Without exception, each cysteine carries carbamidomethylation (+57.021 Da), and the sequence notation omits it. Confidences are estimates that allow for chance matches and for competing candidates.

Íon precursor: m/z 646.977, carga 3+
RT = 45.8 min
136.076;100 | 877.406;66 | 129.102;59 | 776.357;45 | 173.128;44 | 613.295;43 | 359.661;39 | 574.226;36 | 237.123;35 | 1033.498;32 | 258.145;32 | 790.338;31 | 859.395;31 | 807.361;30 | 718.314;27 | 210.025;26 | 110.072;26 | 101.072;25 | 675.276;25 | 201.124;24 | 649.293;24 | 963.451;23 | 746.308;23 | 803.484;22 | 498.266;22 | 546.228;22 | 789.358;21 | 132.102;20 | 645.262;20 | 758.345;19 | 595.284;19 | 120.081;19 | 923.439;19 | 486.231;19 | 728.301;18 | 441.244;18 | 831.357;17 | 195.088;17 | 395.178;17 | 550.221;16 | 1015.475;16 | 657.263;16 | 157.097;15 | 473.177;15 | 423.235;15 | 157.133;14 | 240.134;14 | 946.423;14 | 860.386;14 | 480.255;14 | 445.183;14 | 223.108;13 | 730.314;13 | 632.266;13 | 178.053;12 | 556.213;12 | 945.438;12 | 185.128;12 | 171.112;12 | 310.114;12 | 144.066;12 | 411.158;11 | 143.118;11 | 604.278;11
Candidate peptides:
- YSQGNVSAVGVTYDGHTAL [0.99]
Mods: none
Chemical formula: C84H127N23O30
Theoretical neutral mass: 1937.9119 Da
Cleavages seen: 11 of 18
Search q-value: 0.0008
Specificity: one end was not made by the enzyme
Order not fixed by the main ion series: Y1-N5, S7-A8, H16-A18
Fragment annotation: 101.072 [imm. Q], 110.072 [imm. H], 129.102 [int(VG-CO)], 132.102 [y1], 136.076 [imm. Y], 143.118 [int(AV-CO)], 157.097 [int(VG)], 171.112 [int(AV)], 173.128 [int(VT-CO)], 185.128 [y2-H2O], 195.088 [int(GH)], 201.124 [int(VT)], 223.108 [a2], 240.134 [int(VSA-H2O)], 258.145 [int(VSA)], 310.114 [int(DGH)], 423.235 [y4-H2O], 441.244 [y4], 473.177 [int(YDGH)], 480.255 [y5-H2O], 498.266 [y5], 550.221 [b5], 595.284 [y6-H2O], 613.295 [y6], 632.266 [b6-NH3], 649.293 [b6], 718.314 [b7-H2O], 758.345 [y7-H2O], 776.357 [y7], 789.358 [b8-H2O], 790.338 [b8-NH3], 807.361 [b8], 859.395 [y8-H2O], 860.386 [b17-NH3(2+)], 877.406 [y8], 945.438 [b10-H2O], 946.423 [b10-NH3], 963.451 [b10], 1015.475 [y10-H2O], 1033.498 [y10]

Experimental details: Digestion of the proteins employed trypsin. MS2 spectra: HCD, acquired on Q Exactive.